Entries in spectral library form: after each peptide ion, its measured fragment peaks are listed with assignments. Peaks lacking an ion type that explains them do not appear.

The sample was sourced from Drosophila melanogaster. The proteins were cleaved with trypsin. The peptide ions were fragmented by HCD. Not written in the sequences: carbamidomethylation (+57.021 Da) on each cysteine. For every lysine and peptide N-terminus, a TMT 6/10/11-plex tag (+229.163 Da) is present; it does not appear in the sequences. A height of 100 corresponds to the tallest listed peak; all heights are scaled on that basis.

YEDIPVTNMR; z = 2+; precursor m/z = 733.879
<peaks>
- 112.087 | 4% = imm. R-NH3
- 136.076 | 6% = imm. Y
- 158.093 | 9% = y_1-NH3
- 169.134 | 9% = internal PV-CO
- 175.119 | 28% = y_1
- 197.129 | 7% = internal PV
- 216.098 | 7% = internal TN
- 230.170 | 38% = whole tag
- 245.077 | 2% = internal ED
- 280.166 | 6% = internal PVT-H2O
- 289.133 | 8% = y_2-NH3
- 298.177 | 6% = internal PVT
- 306.160 | 6% = y_2
- 365.239 | 11% = a_1
- 393.234 | 10% = b_1
- 403.177 | 7% = y_3-NH3
- 412.220 | 6% = internal PVTN
- 420.203 | 3% = y_3
- 494.282 | 5% = a_2
- 504.224 | 5% = y_4-NH3
- 521.251 | 4% = y_4
- 522.277 | 10% = b_2
- 543.261 | 5% = internal PVTNM
- 637.305 | 100% = b_3
- 700.346 | 11% = y_6-NH3
- 717.372 | 28% = y_6
- 722.393 | 6% = a_4
- 750.389 | 51% = b_4
- 812.447 | 4% = y_7-H2O
- 813.430 | 5% = y_7-NH3
- 830.457 | 61% = y_7
- 847.442 | 8% = b_5
- 918.513 | 3% = a_6
- 945.484 | 9% = y_8
- 946.510 | 9% = b_6
- 1029.547 | 2% = b_7-H2O
- 1047.560 | 2% = b_7
- 1056.522 | 2% = y_9-H2O
- 1074.527 | 9% = y_9
- 1161.596 | 2% = b_8
</peaks>
Match confidence: very strong

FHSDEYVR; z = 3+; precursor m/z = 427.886
<peaks>
- 110.072 | 100% = imm. H
- 112.087 | 3% = imm. R-NH3
- 120.081 | 7% = imm. F
- 136.076 | 24% = imm. Y
- 158.093 | 7% = y_1-NH3
- 175.072 | 3% = internal SD-CO
- 175.119 | 27% = y_1
- 203.067 | 7% = internal SD
- 217.082 | 2% = internal DE-CO
- 225.098 | 1% = internal HS
- 230.171 | 40% = whole tag
- 235.145 | 6% = internal YV-CO
- 245.077 | 5% = internal DE
- 257.161 | 7% = y_2-NH3
- 257.653 | 12% = b_2++
- 263.139 | 3% = internal YV
- 265.119 | 4% = internal EY-CO
- 274.188 | 9% = y_2
- 292.163 | 2% = b_3-H2O++
- 293.114 | 3% = internal EY
- 301.169 | 3% = b_3++
- 314.098 | 2% = internal SDE-H2O
- 332.110 | 5% = internal SDE
- 349.244 | 23% = a_1
- 349.677 | 10% = b_4-H2O++
- 358.682 | 9% = b_4++
- 377.239 | 47% = b_1
- 408.141 | 2% = internal DEY
- 414.198 | 3% = b_5-H2O++
- 420.225 | 3% = y_3-NH3
- 421.883 | 2% = parent-H2O+++
- 423.203 | 3% = b_5++
- 437.251 | 13% = y_3
- 444.205 | 2% = y_7-H2O++
- 486.304 | 5% = a_2
- 514.298 | 8% = b_2
- 548.284 | 6% = y_4-H2O
- 566.294 | 17% = y_4
- 681.321 | 10% = y_5
- 716.357 | 3% = b_4
- 750.343 | 2% = y_6-H2O
- 768.353 | 11% = y_6
- 845.400 | 1% = b_5
</peaks>
Match confidence: very strong

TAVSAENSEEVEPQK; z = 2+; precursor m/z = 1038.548
<peaks>
- 230.170 | 100% = whole tag
- 303.223 | 23% = a_1
- 331.217 | 56% = b_1
- 374.260 | 22% = a_2
- 376.275 | 36% = y_1
- 402.255 | 76% = b_2
- 473.328 | 21% = a_3
- 501.324 | 31% = b_3
- 504.335 | 9% = y_2
- 588.355 | 32% = b_4
- 601.387 | 40% = y_3
- 659.394 | 9% = b_5
- 902.477 | 19% = b_7
</peaks>
Match confidence: very strong

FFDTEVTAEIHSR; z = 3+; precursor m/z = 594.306
<peaks>
- 110.072 | 82% = imm. H
- 112.087 | 9% = imm. R-NH3
- 120.081 | 58% = imm. F
- 145.097 | 16% = internal TA-CO
- 158.093 | 15% = y_1-NH3
- 173.093 | 20% = internal TA
- 173.129 | 7% = internal VT-CO
- 175.119 | 62% = y_1
- 183.113 | 11% = internal VT-H2O
- 200.109 | 11% = y_3++
- 201.124 | 18% = internal VT
- 223.156 | 7% = internal IH-CO
- 225.099 | 14% = internal HS
- 230.171 | 72% = whole tag
- 251.151 | 15% = internal IH
- 262.152 | 27% = y_2
- 302.135 | 13% = internal TAE
- 349.244 | 10% = a_1
- 377.240 | 32% = b_1
- 382.185 | 26% = y_3-NH3
- 399.211 | 36% = y_3
- 512.296 | 44% = y_4
- 524.308 | 23% = b_2
- 639.335 | 100% = b_3
- 712.376 | 41% = y_6
- 722.372 | 29% = b_4-H2O
- 740.383 | 45% = b_4
- 813.423 | 53% = y_7
- 841.432 | 27% = a_5
- 851.418 | 9% = b_5-H2O
- 869.427 | 69% = b_5
- 912.492 | 9% = y_8
</peaks>
Match confidence: very strong